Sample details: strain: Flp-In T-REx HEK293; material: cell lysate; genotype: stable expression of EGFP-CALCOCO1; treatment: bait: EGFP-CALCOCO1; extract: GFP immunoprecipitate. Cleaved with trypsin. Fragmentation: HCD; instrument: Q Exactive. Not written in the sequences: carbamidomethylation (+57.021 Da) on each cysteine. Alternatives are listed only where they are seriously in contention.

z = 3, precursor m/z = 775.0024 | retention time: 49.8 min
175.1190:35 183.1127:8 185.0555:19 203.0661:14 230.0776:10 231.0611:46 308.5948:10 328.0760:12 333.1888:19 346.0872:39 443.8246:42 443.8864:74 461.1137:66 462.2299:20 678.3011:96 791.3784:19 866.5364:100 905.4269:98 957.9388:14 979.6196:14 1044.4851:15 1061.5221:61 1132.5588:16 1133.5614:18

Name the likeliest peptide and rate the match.
DDDDINDVASMAGVNLSEESAR
Posterior probability: 99%
Runners-up: none found

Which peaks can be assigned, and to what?
175.1190	y1
203.0661	a2
230.0776	internal-ND
231.0611	b2
328.0760	b3-18
333.1888	y3
346.0872	b3
461.1137	b4
462.2299	y4
678.3011	y6
791.3784	y7
905.4269	y8
1044.4851	y10-17
1061.5221	y10
1132.5588	y11
1133.5614	y11 iso1

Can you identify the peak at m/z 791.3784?
m/z 791.3784 = y7; the last 7 residues (LSEESAR), charge 1+.

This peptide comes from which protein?
Transcription initiation factor TFIID subunit 4 (TAF4, O00268), residues 830 to 851.